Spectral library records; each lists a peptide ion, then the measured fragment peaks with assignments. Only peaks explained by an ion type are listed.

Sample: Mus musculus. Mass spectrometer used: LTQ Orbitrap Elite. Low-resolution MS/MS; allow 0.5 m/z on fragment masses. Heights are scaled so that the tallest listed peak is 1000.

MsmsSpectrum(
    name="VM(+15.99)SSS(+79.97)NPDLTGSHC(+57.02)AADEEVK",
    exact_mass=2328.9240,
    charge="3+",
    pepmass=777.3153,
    mz=[247.24, 504.25, 601.99, 604.28, 652.30, 690.46, 705.63, 709.05, 711.75, 815.08, 871.92, 906.56, 921.34, 922.53, 950.01, 955.34, 993.41, 994.16, 1042.63],
    intensity=[70, 95, 97, 48, 79, 55, 233, 234, 484, 466, 161, 140, 87, 48, 130, 79, 289, 334, 1000],
    ann=["b2", "y4", "y11^2+", "b6-98", "y12^2+", "y6", "b13^2+", "y13^2+", "y20-98^3+", "y15^2+", "y16^2+", "y17-98^2+", "y8", "y8 isotope", "y18-98^2+", "y17^2+", "y19-98^2+", "b19-98^2+", "y19^2+"]
)
Confidence in the match: 90%
Other possibilities: VM(+15.99)SS(+79.97)SNPDLTGSHC(+57.02)AADEEVK (confidence 5%)

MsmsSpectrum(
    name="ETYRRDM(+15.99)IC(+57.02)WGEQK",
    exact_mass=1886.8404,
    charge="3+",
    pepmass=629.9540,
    mz=[541.34, 550.28, 621.18, 747.72, 807.23, 829.84],
    intensity=[75, 68, 448, 169, 92, 1000],
    ann=["b8^2+", "b4", "b9^2+", "y11^2+", "y6", "y12^2+"]
)
Confidence in the match: 95%

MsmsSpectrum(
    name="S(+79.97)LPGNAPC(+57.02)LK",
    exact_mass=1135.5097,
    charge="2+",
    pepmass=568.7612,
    mz=[280.17, 337.20, 428.69, 451.15, 559.41, 588.27, 620.16, 702.21, 759.59, 760.45, 856.29, 857.32, 892.32],
    intensity=[180, 48, 1000, 47, 309, 66, 41, 68, 475, 58, 186, 33, 27],
    ann=["b3-98", "b4-98", "y8^2+", "b5-98", "p-18^2+", "y5", "b6", "y6", "y7", "y7 isotope", "y8", "y8 isotope", "b9-98"]
)
Confidence in the match: 99%